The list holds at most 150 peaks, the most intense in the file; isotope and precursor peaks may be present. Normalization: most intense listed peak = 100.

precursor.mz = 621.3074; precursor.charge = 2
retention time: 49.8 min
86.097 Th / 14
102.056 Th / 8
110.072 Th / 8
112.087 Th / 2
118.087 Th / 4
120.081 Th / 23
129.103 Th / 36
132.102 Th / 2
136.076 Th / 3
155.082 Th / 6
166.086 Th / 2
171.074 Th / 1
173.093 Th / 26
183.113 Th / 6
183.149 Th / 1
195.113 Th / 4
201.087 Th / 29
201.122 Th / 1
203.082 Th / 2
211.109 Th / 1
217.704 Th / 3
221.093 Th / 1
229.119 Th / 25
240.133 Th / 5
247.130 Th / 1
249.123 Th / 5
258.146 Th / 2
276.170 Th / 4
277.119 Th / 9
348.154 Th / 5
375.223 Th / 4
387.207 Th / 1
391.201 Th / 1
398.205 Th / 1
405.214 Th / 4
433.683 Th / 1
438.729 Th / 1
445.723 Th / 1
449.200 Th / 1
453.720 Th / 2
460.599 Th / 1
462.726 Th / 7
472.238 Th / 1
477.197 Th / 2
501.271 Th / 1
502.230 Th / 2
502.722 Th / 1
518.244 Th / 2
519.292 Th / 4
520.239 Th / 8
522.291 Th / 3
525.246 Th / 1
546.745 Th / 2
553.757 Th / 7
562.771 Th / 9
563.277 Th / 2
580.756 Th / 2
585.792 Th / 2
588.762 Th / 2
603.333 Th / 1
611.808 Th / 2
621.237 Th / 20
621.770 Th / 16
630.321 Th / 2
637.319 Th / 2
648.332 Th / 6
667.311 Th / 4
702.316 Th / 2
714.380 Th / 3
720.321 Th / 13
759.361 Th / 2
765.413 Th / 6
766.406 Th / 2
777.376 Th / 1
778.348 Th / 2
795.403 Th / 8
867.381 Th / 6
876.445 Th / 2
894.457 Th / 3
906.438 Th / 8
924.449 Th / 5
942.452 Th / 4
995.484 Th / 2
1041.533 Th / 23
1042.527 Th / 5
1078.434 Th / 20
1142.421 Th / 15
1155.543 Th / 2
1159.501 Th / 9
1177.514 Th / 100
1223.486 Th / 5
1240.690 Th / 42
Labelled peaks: 118.087 = y1 +V; 247.130 = y2 +E; 375.223 = y3 +K; 522.291 = y4 +F; 637.319 = y5 +D; 765.413 = y6 +K; 894.457 = y7 +E; 1041.533 = y8 +F; 585.792 = y9^2+ +E; 201.087 = b2 +AE; 348.154 = b3 +F; 477.197 = b4 +E; 720.321 = b6 +KD; 867.381 = b7 +F; 995.484 = b8 +K; 562.771 = b9^2+ +E; 229.119 = y2-18; 876.445 = y7-18; 438.729 = y7-18^2+; 702.316 = b6-18; 553.757 = b9-18^2+; 173.093 = a2; 391.201 = internal KDF; 405.214 = internal FEK; 519.292 = internal KDFK; 520.239 = internal FEKD; 102.056 = immonium E; 120.081 = immonium F; 563.277 = b9^2+ isotope
ID: AEFEKDFKEV
Certainty: 99%
Calculated monoisotopic mass: 1240.5976 Da | Bond coverage: 9 of 9 | Source protein: Nuclear body protein SP140-like protein (SP140L, Q9H930) | Residues: 561-570 | Species: Homo sapiens | Observed mass: 1240.600 Da

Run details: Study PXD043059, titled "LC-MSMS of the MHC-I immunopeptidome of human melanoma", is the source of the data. In terms of species, the sample is from Homo sapiens. Recorded for this sample: extract: MHC class I immunoprecipitated peptides. The peptides were analyzed without enzymatic digestion. Recorded on orbitrap.